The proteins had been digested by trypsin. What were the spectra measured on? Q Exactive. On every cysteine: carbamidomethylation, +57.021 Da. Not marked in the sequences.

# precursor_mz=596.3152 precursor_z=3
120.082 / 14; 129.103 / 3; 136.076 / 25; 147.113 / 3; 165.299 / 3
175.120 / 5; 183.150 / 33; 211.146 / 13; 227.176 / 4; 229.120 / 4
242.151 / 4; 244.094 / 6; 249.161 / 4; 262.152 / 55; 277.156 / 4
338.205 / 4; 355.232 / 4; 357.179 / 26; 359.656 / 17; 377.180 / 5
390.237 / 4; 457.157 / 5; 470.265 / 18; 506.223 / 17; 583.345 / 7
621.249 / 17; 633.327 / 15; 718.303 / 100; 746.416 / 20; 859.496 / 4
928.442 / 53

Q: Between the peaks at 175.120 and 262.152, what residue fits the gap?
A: The interval measures 87.032 and matches serine (S), residue mass 87.032.

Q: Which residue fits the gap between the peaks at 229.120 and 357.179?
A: That is a gap of 128.059, so it matches glutamine (Q) (residue mass 128.059).

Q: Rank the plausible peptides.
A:
1) LDQLIYIPLPDEDSR (near certain)

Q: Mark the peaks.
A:
718.303 y6
262.152 y2
928.442 y8
183.150 internal IP-CO
357.179 b3
136.076 imm Y
746.416 b6
470.265 b4
359.656 y6++
621.249 y5
506.223 y4
211.146 internal IP
583.345 b5
244.094 internal DQ
457.157 internal PDED
175.120 y1
377.180 y3
249.161 internal IY-CO
242.151 internal QL
229.120 b2
227.176 internal LI
277.156 internal IY
859.496 b7

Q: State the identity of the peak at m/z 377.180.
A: The peak at m/z 377.180 belongs to y3, i.e. the last 3 residues (DSR), charge 1+.

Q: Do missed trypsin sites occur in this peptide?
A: Missed cleavages: none.

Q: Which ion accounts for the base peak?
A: The peak at m/z 718.303 comes from y6, that is, the last 6 residues (PDEDSR), charge 1+.

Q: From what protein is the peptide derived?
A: Cell division control protein 48 homolog A (CDC48A, P54609), residues 643 to 657; number of other genes with the same peptide: 5.